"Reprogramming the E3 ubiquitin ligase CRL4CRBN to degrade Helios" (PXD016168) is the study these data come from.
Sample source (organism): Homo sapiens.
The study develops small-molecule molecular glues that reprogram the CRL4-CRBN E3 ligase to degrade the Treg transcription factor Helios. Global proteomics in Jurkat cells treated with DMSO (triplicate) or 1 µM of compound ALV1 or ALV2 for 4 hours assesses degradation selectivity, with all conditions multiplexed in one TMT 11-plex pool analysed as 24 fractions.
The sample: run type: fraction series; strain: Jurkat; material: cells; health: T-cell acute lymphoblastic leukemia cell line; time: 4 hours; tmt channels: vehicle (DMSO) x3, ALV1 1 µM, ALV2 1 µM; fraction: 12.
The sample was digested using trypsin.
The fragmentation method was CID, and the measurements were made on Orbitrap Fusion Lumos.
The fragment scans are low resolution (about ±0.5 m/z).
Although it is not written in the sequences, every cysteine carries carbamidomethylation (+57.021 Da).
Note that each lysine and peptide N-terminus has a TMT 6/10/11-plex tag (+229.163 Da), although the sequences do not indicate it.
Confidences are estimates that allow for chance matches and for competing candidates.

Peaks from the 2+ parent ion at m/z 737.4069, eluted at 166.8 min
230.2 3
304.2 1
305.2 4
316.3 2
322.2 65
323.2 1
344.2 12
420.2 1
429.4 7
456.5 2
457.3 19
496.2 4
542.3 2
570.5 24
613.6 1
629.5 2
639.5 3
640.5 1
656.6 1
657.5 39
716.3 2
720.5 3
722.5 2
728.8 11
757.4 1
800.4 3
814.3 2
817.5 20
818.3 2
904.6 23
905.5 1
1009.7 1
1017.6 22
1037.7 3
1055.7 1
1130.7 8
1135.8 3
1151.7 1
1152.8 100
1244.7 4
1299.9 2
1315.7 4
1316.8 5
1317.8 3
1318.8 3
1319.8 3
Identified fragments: 322.2 y(2) +FR, 720.5 y(5) +PWD, 817.5 y(6) +P, 904.6 y(7) +S, 1017.6 y(8) +I, 1130.7 y(9) +I, 344.2 b(1) +N, 457.3 b(2) +I, 570.5 b(3) +I, 657.5 b(4) +S, 1037.7 b(7) +PPW, 1152.8 b(8) +D, 1299.9 b(9) +F, 305.2 y(2)-NH3, 800.4 y(6)-NH3, 639.5 b(4)-H2O, 1135.8 b(8)-NH3, 316.3 a(1), 429.4 a(2), 818.3 y(6) 13C, 905.5 y(7) 13C
Best candidate: NIISPPWDFR, 0.99
Modifications: only the fixed ones
Calculated monoisotopic mass: 1472.7979 Da
Error: +0.9 ppm
Intensity explained: 86%
Backbone bonds with an ion: 8 of 9
Protein: Cell division cycle protein 16 homolog (CDC16, Q13042)
Protein's organism: Homo sapiens
Neutral mass: 1472.799 Da